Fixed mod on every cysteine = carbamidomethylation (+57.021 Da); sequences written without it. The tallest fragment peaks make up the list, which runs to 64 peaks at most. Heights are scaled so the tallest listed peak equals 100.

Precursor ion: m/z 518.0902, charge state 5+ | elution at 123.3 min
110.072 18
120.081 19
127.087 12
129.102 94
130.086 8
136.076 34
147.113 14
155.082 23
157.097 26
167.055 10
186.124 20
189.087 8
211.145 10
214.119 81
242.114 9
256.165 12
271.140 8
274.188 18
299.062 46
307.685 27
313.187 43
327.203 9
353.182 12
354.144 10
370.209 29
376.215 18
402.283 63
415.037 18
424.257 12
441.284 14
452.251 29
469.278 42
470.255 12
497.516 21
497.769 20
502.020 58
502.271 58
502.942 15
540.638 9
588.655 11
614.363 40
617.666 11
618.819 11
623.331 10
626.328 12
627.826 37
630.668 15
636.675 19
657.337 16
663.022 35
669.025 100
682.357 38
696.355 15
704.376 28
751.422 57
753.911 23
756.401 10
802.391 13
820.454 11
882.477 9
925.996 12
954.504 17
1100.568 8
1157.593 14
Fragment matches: {"147.113": "y1 +K", "402.283": "y3 +VR", "614.363": "y5 +PD", "307.685": "y5++", "751.422": "y6 +H", "376.215": "y6++", "704.376": "y12++", "753.911": "y13++ +V", "502.942": "y13+++", "540.638": "y14+++ +L", "882.477": "y16++ +GS", "588.655": "y16+++", "925.996": "y17++ +S", "617.666": "y17+++", "954.504": "y18++ +G", "636.675": "y18+++", "669.025": "y19+++ +P", "157.097": "b2 +GV", "256.165": "b3 +V", "370.209": "b4 +N", "469.278": "b5 +V", "130.086": "y1-NH3", "353.182": "b4-NH3", "452.251": "b5-NH3", "129.102": "a2", "441.284": "a5", "127.087": "internal-PG-CO", "155.082": "internal-PG", "186.124": "internal-VN-CO", "211.145": "internal-LP", "214.119": "internal-VN", "242.114": "internal-PGS", "313.187": "internal-VVN", "327.203": "internal-NVL", "424.257": "internal-NVLP", "110.072": "imm. H"}
Peptide: GVVNVLPGSGSLVGQRLSDHPDVRK (prob. 0.99)
PTMs: none | Formula: C111H188N36O35 | Monoisotopic mass: 2585.4038 Da | Mass error: +4.2 ppm | Explained intensity: 63% | Source protein: Cytosolic 10-formyltetrahydrofolate dehydrogenase (ALDH1L1, O75891) | Location: 621-645 | Species: Homo sapiens | Precursor neutral mass: 2585.415 Da | Residues the ladder does not order: G1-V2, G10-S11, G14-D19, P21-D22, V23-R24

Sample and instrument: In terms of species, the sample is from Homo sapiens. Experimental condition: method: Q Exactive, LC-MS/MS. Proteolytic enzyme: trypsin. Tandem mass spectra were obtained by HCD.